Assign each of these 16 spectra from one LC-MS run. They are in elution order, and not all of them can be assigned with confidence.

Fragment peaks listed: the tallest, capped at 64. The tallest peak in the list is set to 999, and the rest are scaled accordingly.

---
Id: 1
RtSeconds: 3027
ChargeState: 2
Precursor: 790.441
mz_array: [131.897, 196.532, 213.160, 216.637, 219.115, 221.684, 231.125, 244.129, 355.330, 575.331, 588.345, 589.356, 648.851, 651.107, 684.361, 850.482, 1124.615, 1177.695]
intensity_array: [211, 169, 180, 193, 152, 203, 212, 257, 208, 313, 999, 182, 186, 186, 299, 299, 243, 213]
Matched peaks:
213.160  b2
575.331  b5-H2O
684.361  y11^2
850.482  y7
1124.615  y9
Top hit: VIDKHHAQVIYTR (0.90)
Elemental formula: C71H114N22O19
Share of listed intensity explained: 28%

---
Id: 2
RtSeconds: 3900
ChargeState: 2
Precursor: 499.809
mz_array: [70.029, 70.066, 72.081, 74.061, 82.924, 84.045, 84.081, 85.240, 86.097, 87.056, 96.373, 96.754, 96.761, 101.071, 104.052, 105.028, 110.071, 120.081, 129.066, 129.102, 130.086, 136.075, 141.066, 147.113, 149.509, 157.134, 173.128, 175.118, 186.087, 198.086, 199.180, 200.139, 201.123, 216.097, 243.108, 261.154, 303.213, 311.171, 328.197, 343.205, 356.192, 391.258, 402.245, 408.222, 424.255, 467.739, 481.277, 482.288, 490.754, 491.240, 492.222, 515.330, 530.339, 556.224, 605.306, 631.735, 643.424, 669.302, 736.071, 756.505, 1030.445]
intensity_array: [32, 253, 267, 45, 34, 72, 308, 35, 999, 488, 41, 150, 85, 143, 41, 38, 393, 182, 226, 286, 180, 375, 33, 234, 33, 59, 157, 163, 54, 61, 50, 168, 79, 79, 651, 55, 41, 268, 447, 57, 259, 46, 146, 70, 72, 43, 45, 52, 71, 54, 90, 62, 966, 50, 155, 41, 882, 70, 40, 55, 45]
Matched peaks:
84.081  K-NH3 immonium
86.097  L/I immonium
87.056  N immonium
101.071  a2
129.066  b2
129.102  y1-H2O
130.086  y1-NH3
147.113  y1
243.108  b3
303.213  y2
328.197  a4
356.192  b4
530.339  y5
643.424  y6
756.505  y7
Top hit: AGNIIGGIRK (0.99)
Elemental formula: C43H79N15O12
Share of listed intensity explained: 58%

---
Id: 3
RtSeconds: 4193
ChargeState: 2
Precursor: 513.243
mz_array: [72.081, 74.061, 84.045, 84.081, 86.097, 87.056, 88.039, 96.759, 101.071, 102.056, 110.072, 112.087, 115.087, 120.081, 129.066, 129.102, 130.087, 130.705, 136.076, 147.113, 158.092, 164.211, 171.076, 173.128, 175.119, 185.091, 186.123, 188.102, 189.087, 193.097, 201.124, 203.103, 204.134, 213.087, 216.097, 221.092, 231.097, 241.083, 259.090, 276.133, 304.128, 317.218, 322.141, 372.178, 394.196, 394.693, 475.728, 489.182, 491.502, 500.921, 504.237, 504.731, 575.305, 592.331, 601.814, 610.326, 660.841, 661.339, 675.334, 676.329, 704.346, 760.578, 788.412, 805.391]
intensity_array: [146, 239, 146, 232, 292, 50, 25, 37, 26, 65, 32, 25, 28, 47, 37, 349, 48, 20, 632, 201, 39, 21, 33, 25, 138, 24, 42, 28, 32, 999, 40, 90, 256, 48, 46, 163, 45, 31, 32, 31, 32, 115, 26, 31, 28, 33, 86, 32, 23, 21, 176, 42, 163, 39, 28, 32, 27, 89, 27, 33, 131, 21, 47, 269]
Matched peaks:
74.061  T immonium
84.045  E-H2O immonium
84.081  K-NH3 immonium
86.097  L/I immonium
102.056  E immonium
129.102  y1-H2O
130.087  y1-NH3
136.076  Y immonium
147.113  y1
186.123  y2-H2O
193.097  a2
203.103  internal-TE-CO
204.134  y2
213.087  internal-TE-H2O
221.092  b2
231.097  internal-TE
241.083  internal-EE-H2O
259.090  internal-EE
304.128  b3-H2O
317.218  y3
322.141  b3
372.178  internal-EEL
394.196  y7-H2O^2
475.728  y8-H2O^2
489.182  internal-TEEE
504.237  parent-H2O^2
504.731  parent-NH3^2
575.305  y5
704.346  y6
805.391  y7
Top hit: GYTEEELGK (0.99)
Elemental formula: C44H68N10O18
Share of listed intensity explained: 79%

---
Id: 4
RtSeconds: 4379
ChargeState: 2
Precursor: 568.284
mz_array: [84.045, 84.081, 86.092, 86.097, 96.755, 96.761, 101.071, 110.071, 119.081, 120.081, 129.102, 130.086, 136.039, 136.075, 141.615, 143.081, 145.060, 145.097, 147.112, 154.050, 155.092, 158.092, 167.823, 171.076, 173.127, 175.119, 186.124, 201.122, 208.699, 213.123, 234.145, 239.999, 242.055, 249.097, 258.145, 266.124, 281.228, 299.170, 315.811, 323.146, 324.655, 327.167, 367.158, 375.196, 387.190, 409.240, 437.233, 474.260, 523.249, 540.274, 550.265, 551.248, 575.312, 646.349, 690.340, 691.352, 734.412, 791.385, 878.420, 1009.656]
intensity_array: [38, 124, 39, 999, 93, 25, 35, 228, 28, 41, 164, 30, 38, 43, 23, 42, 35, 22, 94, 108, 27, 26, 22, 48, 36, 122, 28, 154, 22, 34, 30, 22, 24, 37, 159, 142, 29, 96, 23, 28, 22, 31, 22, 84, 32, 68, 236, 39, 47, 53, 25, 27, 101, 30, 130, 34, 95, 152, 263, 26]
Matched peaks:
84.045  E-H2O immonium
86.097  L/I immonium
145.060  b2
158.092  y1-NH3
173.127  internal-LS-CO
175.119  y1
201.122  internal-LS
258.145  b3
327.167  b4-H2O
375.196  y3
387.190  y7-H2O^2
474.260  y4
575.312  y5
690.340  y6
791.385  y7
878.420  y8
Top hit: SGLSTDTVAER (0.99)
Elemental formula: C45H78N14O20
Share of listed intensity explained: 49%

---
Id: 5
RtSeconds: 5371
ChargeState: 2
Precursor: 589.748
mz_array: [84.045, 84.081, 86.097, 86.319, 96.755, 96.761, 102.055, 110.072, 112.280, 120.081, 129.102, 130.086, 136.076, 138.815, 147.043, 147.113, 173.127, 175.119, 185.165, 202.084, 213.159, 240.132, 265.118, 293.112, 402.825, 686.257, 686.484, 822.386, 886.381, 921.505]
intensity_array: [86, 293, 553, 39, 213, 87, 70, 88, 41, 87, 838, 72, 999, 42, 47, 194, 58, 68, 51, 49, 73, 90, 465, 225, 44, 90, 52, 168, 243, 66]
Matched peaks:
84.045  E-H2O immonium
84.081  K-NH3 immonium
86.097  L/I immonium
102.055  E immonium
129.102  y1-H2O
130.086  y1-NH3
136.076  Y immonium
147.113  y1
265.118  a2
293.112  b2
686.257  y5
822.386  y7-CH4SO
886.381  y7
Top hit: YESLC[Carbamidomethyl]TMM[Oxidation]K (0.45) or YESLC[Carbamidomethyl]TM[Oxidation]MK (0.45)
The peaks do not settle the modification site.

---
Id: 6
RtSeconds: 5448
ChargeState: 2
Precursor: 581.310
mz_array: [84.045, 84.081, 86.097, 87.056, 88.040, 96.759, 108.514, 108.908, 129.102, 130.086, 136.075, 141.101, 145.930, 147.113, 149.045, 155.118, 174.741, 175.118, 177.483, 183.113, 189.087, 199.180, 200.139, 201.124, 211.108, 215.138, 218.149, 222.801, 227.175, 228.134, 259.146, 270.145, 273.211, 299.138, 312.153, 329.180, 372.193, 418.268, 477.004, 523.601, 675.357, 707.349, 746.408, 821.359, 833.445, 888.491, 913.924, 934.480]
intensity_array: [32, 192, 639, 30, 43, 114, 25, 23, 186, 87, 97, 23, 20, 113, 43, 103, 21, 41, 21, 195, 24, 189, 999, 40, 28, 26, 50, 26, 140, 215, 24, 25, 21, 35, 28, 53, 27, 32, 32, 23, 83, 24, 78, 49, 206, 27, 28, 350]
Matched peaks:
84.045  E-H2O immonium
84.081  K-NH3 immonium
86.097  L/I immonium
87.056  a1
129.102  y1-H2O
130.086  y1-NH3
147.113  y1
189.087  internal-TS
200.139  a2
201.124  y2-NH3
211.108  b2-NH3
215.138  internal-LT
218.149  y2
228.134  b2
312.153  b3-NH3
329.180  b3
418.268  y4
675.357  y6
746.408  y7
833.445  y8
934.480  y9
Top hit: NLTSAEQSLAK (0.99)
Elemental formula: C48H84N14O19
Share of listed intensity explained: 71%

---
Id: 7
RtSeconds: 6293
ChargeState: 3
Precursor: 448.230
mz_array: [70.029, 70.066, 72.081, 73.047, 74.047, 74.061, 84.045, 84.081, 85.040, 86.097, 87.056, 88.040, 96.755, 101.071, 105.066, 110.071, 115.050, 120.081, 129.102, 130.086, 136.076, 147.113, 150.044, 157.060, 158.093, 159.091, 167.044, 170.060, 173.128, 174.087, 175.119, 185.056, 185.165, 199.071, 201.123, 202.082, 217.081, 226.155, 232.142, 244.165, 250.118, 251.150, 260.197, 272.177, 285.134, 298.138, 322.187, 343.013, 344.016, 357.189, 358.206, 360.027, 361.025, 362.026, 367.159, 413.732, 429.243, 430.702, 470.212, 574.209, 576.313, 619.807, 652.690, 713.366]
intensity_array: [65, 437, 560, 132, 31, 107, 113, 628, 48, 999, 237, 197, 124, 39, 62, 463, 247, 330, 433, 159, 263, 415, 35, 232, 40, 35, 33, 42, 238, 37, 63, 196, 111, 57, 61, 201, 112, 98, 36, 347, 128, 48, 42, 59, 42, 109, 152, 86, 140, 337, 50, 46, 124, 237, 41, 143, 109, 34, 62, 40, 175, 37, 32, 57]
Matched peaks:
70.066  P immonium
72.081  V immonium
74.061  y1^2
84.081  K-NH3 immonium
86.097  L/I immonium
87.056  N immonium
88.040  D immonium
110.071  H immonium
120.081  F immonium
129.102  y1-H2O
130.086  y1-NH3
147.113  y1
173.128  internal-TV-CO
174.087  a2
185.056  b2-NH3
199.071  internal-DT-H2O
201.123  internal-TV
202.082  b2
217.081  internal-DT
226.155  y2-H2O
244.165  y2
251.150  internal-IH
285.134  internal-HF
357.189  y6^2
358.206  y3
413.732  y7^2
429.243  y4
470.212  internal-HFAN
576.313  y5
619.807  y11-NH3^2
713.366  y6
Top hit: SNDTVIHFANPK (0.99)
Elemental formula: C59H91N17O19
Share of listed intensity explained: 71%

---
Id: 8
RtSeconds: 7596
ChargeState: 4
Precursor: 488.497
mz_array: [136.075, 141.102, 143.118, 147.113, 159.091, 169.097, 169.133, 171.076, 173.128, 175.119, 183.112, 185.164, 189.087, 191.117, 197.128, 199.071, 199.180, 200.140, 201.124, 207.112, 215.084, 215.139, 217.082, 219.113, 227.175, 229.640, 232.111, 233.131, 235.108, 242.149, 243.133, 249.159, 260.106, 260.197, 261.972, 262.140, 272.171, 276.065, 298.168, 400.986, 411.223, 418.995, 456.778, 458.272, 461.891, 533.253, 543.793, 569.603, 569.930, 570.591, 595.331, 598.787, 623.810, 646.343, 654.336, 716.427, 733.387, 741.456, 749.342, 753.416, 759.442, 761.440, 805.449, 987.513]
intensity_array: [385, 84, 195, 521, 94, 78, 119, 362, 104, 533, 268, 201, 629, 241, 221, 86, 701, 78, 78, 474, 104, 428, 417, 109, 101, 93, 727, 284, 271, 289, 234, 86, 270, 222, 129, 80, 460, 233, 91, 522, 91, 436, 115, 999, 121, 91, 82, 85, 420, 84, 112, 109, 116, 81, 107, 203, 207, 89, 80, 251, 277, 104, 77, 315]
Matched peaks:
159.091  W immonium
175.119  y1
199.180  a2
227.175  b2
229.640  y4^2
298.168  y5^2
458.272  y4
595.331  y5
598.787  y10^2
749.342  y12^2
Top hit: IIQVDWKDDNEHPVSR (0.90)
Elemental formula: C85H131N25O28
Share of listed intensity explained: 19%

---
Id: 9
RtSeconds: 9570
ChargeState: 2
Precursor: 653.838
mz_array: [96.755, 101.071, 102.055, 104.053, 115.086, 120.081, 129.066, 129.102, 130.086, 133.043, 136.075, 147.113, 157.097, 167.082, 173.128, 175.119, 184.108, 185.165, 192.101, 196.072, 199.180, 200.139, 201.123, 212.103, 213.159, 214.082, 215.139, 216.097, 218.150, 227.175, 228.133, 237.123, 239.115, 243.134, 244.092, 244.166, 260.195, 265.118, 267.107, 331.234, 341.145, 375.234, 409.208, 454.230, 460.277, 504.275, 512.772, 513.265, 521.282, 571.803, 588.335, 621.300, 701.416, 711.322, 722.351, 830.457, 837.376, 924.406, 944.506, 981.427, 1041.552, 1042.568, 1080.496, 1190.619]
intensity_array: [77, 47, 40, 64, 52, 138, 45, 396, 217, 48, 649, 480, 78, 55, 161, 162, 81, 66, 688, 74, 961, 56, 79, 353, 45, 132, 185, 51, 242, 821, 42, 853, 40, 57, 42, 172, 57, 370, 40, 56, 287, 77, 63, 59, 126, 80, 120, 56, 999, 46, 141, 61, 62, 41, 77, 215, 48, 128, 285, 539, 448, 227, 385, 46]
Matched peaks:
104.053  M immonium
175.119  y1
199.180  a2
227.175  b2
375.234  y3
621.300  y5
722.351  y6
837.376  y7
924.406  y8
981.427  y9
1080.496  y10
Top hit: ILVGSDTMDTVR (0.99)
Elemental formula: C54H95N15O20S
Share of listed intensity explained: 26%
Another precursor seems to contribute: YTPNELQELAK, 2+, precursor 653.34. Ions: y1 147.113, y2 218.150, b2 265.118, y3 331.234, y4 460.277, y5 588.335, y6 701.416, y7 830.457, y8 944.506, y9 1041.552

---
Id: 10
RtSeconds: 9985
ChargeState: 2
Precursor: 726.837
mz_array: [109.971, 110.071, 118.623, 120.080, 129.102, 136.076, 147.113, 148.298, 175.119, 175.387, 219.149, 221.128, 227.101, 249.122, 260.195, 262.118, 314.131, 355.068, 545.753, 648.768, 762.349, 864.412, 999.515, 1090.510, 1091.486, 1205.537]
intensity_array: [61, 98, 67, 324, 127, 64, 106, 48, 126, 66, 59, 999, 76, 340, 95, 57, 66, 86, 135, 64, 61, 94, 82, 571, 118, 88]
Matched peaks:
120.080  F immonium
129.102  y1-H2O
147.113  y1
221.128  a2
227.101  internal-PE
249.122  b2
260.195  y2
262.118  internal-FN
545.753  y9^2
864.412  y7
1090.510  y9
Top hit: TFNPESDC[Carbamidomethyl]EILK (0.90)
Elemental formula: C62H97N15O23S
Share of listed intensity explained: 72%

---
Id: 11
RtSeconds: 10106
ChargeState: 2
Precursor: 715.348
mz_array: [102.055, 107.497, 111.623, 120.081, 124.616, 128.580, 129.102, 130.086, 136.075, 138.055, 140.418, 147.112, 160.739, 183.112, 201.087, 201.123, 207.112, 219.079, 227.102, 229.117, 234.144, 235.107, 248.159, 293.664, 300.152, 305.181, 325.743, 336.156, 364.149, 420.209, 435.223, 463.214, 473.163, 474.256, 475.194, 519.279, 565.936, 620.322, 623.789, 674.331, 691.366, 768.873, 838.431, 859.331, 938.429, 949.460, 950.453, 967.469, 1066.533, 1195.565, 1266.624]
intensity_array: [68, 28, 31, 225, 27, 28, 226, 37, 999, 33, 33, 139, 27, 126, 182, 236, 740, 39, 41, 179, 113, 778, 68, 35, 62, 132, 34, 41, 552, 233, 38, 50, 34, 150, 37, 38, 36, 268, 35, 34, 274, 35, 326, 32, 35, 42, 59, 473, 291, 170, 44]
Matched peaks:
102.055  E immonium
120.081  F immonium
129.102  y1-H2O
130.086  y1-NH3
136.075  Y immonium
147.112  y1
183.112  internal-TV-H2O
201.087  internal-AE
201.123  internal-TV
207.112  a2
229.117  internal-EV
234.144  y2
235.107  b2
300.152  internal-AEV
305.181  y3
336.156  a3
364.149  b3
420.209  y4
435.223  a4
463.214  b4
519.279  y5
620.322  y6
674.331  y7-NH3
691.366  y7
838.431  y8
949.460  y9-H2O
950.453  y9-NH3
967.469  y9
1066.533  y10
1195.565  y11
1266.624  y12
Top hit: YAEVEFATVDASK (0.99)
Elemental formula: C64H96N14O23
Share of listed intensity explained: 90%

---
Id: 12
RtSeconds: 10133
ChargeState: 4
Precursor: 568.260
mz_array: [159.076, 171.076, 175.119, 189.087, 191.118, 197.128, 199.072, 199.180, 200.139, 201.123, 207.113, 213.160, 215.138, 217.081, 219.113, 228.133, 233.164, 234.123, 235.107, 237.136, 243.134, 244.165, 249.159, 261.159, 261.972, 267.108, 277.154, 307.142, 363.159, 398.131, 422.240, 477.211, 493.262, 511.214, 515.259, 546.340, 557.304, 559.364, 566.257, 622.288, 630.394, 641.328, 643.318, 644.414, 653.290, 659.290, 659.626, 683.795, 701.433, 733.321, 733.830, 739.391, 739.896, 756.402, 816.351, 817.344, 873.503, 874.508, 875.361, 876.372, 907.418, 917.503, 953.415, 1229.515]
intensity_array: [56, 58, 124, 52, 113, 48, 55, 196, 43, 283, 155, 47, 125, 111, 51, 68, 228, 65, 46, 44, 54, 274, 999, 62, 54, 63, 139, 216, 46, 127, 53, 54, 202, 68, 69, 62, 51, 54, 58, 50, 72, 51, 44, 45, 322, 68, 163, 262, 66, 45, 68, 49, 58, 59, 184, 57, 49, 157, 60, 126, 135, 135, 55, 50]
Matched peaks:
249.159  a2
277.154  b2
307.142  y2
477.211  y8^2
566.257  y5
622.288  y16^3
653.290  y6
683.795  y11^2
733.321  y12^2
816.351  y7
953.415  y8
1229.515  y10
Top hit: YIEGDNLVHEFHYSGTTC[Carbamidomethyl]K (0.99)
Elemental formula: C100H144N26O33S
Share of listed intensity explained: 34%

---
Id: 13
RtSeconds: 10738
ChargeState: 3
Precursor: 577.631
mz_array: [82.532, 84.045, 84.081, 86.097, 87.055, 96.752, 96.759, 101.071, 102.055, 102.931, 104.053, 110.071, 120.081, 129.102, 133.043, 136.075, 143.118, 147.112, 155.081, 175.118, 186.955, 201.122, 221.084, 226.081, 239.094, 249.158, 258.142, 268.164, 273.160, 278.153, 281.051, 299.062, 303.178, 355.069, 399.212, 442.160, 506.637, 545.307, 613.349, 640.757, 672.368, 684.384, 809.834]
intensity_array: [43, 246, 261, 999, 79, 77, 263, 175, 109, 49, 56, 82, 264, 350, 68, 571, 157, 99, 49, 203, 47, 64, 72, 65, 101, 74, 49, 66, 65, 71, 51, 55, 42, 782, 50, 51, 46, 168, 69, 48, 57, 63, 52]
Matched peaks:
84.045  E-H2O immonium
84.081  K-NH3 immonium
86.097  L/I immonium
87.055  N immonium
101.071  Q immonium
102.055  E immonium
104.053  M immonium
129.102  y1-H2O
147.112  y1
258.142  b2
268.164  internal-PGL
273.160  y5^2
278.153  y2
545.307  y5
613.349  b5
684.384  b6
Top hit: KEIEIAQNEMPGLMK (0.90)
Elemental formula: C74H127N19O24S2
Share of listed intensity explained: 46%

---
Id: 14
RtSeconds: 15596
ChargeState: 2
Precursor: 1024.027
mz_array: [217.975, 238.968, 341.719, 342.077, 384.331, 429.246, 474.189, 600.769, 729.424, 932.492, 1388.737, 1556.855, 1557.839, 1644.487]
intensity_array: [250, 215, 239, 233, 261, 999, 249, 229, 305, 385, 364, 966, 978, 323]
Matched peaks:
474.189  b5-NH3
729.424  y7
1388.737  y13
1556.855  y15
Top hit: STNSTPAPNAYTLPSLLGSR (0.60)

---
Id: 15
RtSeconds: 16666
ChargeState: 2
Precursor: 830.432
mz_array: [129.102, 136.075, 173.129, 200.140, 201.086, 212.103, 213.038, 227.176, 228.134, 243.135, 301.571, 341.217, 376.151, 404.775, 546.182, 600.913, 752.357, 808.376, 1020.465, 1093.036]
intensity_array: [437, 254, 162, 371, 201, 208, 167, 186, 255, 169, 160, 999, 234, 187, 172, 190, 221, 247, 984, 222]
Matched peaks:
129.102  y1-H2O
200.140  a2
227.176  internal-LI
228.134  b2
341.217  b3
808.376  y7
1020.465  y9
Top hit: NLILSVPDFPQDSSK (0.90)
Elemental formula: C74H118N18O25
Share of listed intensity explained: 58%

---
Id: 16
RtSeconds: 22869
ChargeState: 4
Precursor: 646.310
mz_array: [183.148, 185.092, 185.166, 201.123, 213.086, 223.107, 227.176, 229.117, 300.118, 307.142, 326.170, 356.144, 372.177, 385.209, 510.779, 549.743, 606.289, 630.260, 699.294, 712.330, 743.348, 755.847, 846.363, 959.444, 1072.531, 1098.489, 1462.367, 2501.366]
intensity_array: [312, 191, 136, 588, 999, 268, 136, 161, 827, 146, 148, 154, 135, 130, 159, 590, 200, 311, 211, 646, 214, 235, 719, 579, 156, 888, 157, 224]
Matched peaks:
185.092  internal-SP
201.123  internal-IS
213.086  internal-PD
227.176  internal-LI
229.117  internal-DL
300.118  internal-SPD
326.170  internal-PDL
356.144  internal-PEE
372.177  y6^2
549.743  y9^2
606.289  y10^2
630.260  y5
699.294  b5
712.330  y12^2
743.348  y6
755.847  y13^2
846.363  b6
959.444  b7
1072.531  b8
1098.489  y9
Top hit: KYDYEFLISPDLPEEIDAC[Carbamidomethyl]HK (0.90)
Elemental formula: C117H172N26O38S
Share of listed intensity explained: 84%

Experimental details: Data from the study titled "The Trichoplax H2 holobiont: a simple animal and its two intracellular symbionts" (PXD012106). The origin of the sample is Trichoplax sp. H2. Conditions of this sample: material: whole animals. Peptides were generated by digestion with trypsin. The fragmentation method was HCD, and the measurements were made on Q Exactive.